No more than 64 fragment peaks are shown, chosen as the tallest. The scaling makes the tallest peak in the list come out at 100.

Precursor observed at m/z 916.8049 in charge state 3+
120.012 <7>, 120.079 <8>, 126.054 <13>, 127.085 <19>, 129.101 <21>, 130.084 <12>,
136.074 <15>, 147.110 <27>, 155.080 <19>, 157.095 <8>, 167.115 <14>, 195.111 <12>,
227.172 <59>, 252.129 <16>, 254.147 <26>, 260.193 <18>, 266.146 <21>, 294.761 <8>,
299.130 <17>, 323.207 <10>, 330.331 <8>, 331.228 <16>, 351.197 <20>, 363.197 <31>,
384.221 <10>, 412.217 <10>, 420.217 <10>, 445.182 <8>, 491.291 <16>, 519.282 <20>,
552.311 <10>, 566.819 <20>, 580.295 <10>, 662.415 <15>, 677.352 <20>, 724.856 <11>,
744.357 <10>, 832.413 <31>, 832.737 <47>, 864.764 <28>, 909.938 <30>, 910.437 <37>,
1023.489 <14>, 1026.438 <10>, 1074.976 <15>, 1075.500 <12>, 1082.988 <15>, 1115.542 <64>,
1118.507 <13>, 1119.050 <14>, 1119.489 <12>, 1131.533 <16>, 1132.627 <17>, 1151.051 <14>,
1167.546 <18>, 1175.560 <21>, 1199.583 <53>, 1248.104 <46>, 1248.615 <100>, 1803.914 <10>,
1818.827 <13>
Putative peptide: VGPPPAPSGGLPGTDNSDQARDFALALK (0.90)
Intensity explained: 60%
Bond coverage: 12 of 27
Residues whose order the peaks leave open: V1-G2, P7-S8, G9-L11, P12-D18, Q19-D22, F23-L25
Fragment annotation:
1248.615: y25(2+) 13C
1115.542: y22(2+)
1199.583: y24(2+)
1248.104: y25(2+)
910.437: y17(2+) 13C
363.197: PPPA internal
832.413: y25(3+)
909.938: y17(2+)
864.764: y26(3+)
147.110: y1
254.147: b3
129.101: a2
266.146: PPA internal
519.282: b6
566.819: y10(2+)
351.197: b4
260.193: y2
1132.627: y10
299.130: PSGG internal
252.129: GPP internal
331.228: y3
491.291: a6
662.415: y6
1023.489: y20(2+)
1151.051: y23(2+)
130.084: y1-NH3
157.095: b2
120.079: F immonium

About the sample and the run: Sample source (organism): Arabidopsis thaliana. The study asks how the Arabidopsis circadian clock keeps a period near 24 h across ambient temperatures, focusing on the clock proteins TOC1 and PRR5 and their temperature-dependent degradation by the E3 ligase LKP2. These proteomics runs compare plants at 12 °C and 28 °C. Protein digestion was performed with trypsin. Spectra from Orbitrap Exploris 480, fragmentation method HCD.